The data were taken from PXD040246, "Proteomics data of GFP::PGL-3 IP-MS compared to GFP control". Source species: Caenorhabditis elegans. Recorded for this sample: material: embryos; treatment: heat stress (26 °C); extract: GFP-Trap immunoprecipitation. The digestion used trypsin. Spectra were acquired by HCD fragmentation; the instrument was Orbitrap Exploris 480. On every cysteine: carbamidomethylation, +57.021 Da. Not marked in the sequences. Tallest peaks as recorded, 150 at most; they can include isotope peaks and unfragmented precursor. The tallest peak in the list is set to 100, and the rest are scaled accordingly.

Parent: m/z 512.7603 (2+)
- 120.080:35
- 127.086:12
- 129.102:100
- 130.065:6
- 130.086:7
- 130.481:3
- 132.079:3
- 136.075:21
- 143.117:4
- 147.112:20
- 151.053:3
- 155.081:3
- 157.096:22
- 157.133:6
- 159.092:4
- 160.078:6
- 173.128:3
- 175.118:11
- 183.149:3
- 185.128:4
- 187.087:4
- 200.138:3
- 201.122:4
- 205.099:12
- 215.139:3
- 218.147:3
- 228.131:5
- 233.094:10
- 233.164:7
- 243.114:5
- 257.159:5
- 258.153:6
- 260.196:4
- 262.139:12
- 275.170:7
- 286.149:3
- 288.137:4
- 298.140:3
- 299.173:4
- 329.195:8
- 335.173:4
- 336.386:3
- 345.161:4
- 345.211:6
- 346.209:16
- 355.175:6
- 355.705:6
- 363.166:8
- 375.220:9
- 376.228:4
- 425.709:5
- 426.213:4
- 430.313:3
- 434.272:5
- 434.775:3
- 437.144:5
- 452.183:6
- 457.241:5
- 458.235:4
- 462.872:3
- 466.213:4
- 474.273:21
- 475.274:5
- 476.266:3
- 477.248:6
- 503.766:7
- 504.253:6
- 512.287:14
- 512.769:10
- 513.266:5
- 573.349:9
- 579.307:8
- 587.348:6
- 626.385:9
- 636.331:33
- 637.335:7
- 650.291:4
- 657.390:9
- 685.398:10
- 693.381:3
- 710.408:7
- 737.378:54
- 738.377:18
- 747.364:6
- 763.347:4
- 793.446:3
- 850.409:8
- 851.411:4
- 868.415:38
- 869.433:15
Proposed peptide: GVMTGGFIDK - 0.99
Molecular formula: C45H73N11O14S | Mass error: +0.1 ppm | Intensity explained: 51% | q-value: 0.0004 | Source protein: Structural maintenance of chromosomes protein 3 (smc-3, B2FDA8) | Location: 667-676 | Protein's organism: Caenorhabditis elegans | Precursor neutral mass: 1023.506 Da
Identified fragments:
120.080 → Imm-F
129.102 → a2
130.086 → y1-17
147.112 → y1
157.096 → b2
205.099 → int MT-28
233.094 → int MT
262.139 → y2
288.137 → b3
363.166 → int TGGF
375.220 → y3
425.709 → y8-18^2
426.213 → y8-18^2+i
579.307 → y5
636.331 → y6
637.335 → y6+i
650.291 → b7
737.378 → y7
738.377 → y7+i
850.409 → y8-18
851.411 → y8-18+i
868.415 → y8